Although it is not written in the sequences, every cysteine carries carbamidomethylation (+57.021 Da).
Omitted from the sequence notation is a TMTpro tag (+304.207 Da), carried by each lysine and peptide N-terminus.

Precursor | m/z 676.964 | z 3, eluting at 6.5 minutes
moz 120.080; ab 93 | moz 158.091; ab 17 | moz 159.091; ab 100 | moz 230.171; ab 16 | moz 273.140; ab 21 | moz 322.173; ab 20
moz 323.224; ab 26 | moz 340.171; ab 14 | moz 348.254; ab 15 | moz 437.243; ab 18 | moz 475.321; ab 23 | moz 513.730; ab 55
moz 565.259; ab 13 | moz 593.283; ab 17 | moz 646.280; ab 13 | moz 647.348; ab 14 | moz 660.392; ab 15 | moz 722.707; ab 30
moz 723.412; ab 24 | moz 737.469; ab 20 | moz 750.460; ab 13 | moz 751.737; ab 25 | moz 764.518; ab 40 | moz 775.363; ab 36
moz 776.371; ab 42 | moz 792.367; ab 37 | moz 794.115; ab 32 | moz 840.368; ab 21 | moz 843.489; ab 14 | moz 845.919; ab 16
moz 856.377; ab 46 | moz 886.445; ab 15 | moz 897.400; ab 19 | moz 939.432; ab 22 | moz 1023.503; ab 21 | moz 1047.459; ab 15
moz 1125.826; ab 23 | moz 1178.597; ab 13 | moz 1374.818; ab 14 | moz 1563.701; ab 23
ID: AM[+15.9949]DSDWFAENYM[+15.9949]GR
Posterior probability: 0.60
Precursor neutral mass: 2027.870 Da
Ions assigned:
y7: 856.377
b5: 840.368
y1-NH3: 158.091
y7-CH4SO: 792.367
y8-CH4SO: 939.432
b5-CH4SO: 776.371
a1: 348.254
imm(F): 120.080
imm(W): 159.091

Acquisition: The sample was sourced from Homo sapiens. The sample: run type: fraction series; material: spinal cord tissue; extract: high-pH reversed-phase peptide fraction; fraction: 49. Protein cleavage by trypsin. Instrument and fragmentation method: Orbitrap Astral, HCD.